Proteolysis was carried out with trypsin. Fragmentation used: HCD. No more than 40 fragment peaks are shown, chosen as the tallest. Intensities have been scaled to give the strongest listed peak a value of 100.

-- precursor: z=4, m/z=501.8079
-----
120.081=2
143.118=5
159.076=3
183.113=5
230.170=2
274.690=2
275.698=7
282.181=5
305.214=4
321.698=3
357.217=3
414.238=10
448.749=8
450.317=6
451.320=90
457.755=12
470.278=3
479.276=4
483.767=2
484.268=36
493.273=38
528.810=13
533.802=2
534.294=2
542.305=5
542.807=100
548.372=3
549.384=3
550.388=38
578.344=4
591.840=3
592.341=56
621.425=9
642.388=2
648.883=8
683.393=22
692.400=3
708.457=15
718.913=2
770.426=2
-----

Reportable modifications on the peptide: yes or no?
Yes - a TMTpro tag on the N-terminus and a TMTpro tag on K14.

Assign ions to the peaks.
y1 +K[TMTpro] (451.32); y2 +V (550.39); y2²⁺ (275.70); y3 +A (621.43); y4 +S (708.46); b3 +[TMTpro]-LSH (642.39); b3²⁺ (321.70); b4²⁺ +A (357.22); b5²⁺ +N (414.24); b6²⁺ +S (457.76); b7²⁺ +A (493.27); b8²⁺ +V (542.81); b9²⁺ +V (592.34); b10²⁺ +L (648.88); b11²⁺ +S (692.40); b6-H2O²⁺ (448.75); b7-H2O²⁺ (484.27); b8-H2O²⁺ (533.80); b8-NH3²⁺ (534.29); b11-H2O²⁺ (683.39); b12-H2O²⁺ (718.91); int(SA) (159.08); intact tag (305.21)

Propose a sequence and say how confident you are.
[TMTpro]-LSHANSAVVLSAVK[TMTpro]
ID confidence: 99%